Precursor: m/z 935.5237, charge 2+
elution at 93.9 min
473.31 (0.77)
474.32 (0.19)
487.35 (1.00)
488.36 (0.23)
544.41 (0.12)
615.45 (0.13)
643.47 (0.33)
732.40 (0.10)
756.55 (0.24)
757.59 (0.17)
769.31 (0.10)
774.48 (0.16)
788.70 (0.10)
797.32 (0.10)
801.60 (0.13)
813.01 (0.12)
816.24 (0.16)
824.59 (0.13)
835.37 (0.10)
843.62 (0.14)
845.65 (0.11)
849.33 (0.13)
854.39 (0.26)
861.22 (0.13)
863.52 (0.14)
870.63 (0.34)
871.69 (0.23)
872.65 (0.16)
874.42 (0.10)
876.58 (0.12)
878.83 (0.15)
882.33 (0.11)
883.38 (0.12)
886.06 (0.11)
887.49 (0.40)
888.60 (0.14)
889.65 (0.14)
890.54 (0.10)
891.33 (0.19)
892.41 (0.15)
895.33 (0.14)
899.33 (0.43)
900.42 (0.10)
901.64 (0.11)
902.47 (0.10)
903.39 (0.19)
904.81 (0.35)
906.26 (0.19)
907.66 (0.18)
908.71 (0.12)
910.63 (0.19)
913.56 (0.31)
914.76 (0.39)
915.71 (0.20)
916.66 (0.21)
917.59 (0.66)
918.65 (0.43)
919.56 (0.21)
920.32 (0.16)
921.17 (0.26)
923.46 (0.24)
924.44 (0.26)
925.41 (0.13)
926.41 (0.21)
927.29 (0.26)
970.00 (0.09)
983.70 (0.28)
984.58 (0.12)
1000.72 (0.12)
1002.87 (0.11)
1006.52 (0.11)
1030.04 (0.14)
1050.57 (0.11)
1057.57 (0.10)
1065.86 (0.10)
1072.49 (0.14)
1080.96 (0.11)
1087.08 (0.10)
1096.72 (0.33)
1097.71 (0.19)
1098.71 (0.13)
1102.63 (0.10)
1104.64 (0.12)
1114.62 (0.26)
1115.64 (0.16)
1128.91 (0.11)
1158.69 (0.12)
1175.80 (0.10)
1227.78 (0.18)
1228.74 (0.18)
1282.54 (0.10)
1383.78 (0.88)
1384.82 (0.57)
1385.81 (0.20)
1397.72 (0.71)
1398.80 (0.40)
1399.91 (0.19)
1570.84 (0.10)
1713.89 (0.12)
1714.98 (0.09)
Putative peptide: [TMT6plex]-AAN[Deamidated]GVLNILWDGQLR
Confidence: 0.98
Mods: a TMT 6/10/11-plex tag on the N-terminus and deamidation on N3
Molecular formula: C81[13C]4H137N22[15N]O24
Theoretical neutral mass: 1869.0311 Da
Precursor mass error: +0.9 ppm
Matched intensity: 42%
Precursor neutral mass: 1869.033 Da
Ion assignments: y4 at 473.31, y4 M+1 at 474.32, b3 at 487.35, b3 M+1 at 488.36, b4 at 544.41, a5 at 615.45, b5 at 643.47, b6 at 756.55, y6 at 774.48, b7 at 870.63, b7 M+1 at 871.69, y7 at 887.49, y7 M+1 at 888.60, b8 at 983.70, b8 M+1 at 984.58, y8 at 1000.72, b9 at 1096.72, b9 M+1 at 1097.71, y9 at 1114.62, y9 M+1 at 1115.64, y10 at 1227.78, y10 M+1 at 1228.74, y12 at 1383.78, y12 M+1 at 1384.82, b11 at 1397.72, b11 M+1 at 1398.80

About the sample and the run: Sampled organism(s): Synechococcus elongatus PCC 7942 = FACHB-805. The sample: strain: PCC 7942; time: dawn; extract: insoluble pellet fraction. Cleaved with trypsin. The fragmentation method was CID, and the measurements were made on Orbitrap Fusion Lumos. MS2 resolution: low (0.5 m/z tolerance).